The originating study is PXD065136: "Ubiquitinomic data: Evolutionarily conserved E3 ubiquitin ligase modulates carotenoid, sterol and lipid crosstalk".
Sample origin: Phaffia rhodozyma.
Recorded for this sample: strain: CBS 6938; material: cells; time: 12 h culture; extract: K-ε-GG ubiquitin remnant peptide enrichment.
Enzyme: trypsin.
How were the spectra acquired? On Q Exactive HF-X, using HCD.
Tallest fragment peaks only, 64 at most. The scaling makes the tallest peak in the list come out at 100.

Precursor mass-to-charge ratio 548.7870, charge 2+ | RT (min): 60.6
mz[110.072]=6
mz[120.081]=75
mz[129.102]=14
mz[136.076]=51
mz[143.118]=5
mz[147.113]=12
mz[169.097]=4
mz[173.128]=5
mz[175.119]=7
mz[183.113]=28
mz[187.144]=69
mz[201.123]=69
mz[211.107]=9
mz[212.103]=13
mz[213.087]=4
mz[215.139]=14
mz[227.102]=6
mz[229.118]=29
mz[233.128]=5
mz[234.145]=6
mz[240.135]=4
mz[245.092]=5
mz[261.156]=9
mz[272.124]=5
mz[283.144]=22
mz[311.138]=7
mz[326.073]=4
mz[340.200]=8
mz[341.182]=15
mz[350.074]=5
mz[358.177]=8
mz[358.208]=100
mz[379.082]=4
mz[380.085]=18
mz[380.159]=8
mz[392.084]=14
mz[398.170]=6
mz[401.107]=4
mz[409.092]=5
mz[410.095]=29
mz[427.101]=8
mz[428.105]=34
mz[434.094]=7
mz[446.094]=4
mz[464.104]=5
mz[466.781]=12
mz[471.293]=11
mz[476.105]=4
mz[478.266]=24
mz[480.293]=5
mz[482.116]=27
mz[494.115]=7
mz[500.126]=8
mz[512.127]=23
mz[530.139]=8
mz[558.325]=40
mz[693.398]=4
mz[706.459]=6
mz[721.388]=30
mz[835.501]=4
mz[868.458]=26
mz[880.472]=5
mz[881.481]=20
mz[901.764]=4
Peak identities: 147.11 -> y1+ +K, 261.16 -> y2+ +N, 358.21 -> y3+ +P, 471.29 -> y4+ +L, 558.33 -> y5+ +S, 721.39 -> y6+ +Y, 868.46 -> y7+ +F, 229.12 -> b2+ +EV, 129.10 -> y1-H2O+, 340.20 -> y3-H2O+, 341.18 -> y3-NH3+, 211.11 -> b2-H2O+, 358.18 -> b3-H2O+, 201.12 -> a2+, 212.10 -> internal PN, 283.14 -> internal FY-CO, 311.14 -> internal FY, 380.16 -> internal FYS-H2O, 398.17 -> internal FYS, 120.08 -> immonium F, 136.08 -> immonium Y
Proposed peptide: EVFYSLPNK
Estimated probability: 0.99
Competing matches: none
Modified residues: none | Formula: C52H77N11O15 | Intensity explained: 54% | Backbone bonds with an ion: 7 of 8 | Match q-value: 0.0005 | Precursor neutral mass: 1095.559 Da | Residues the ladder does not order: E1-V2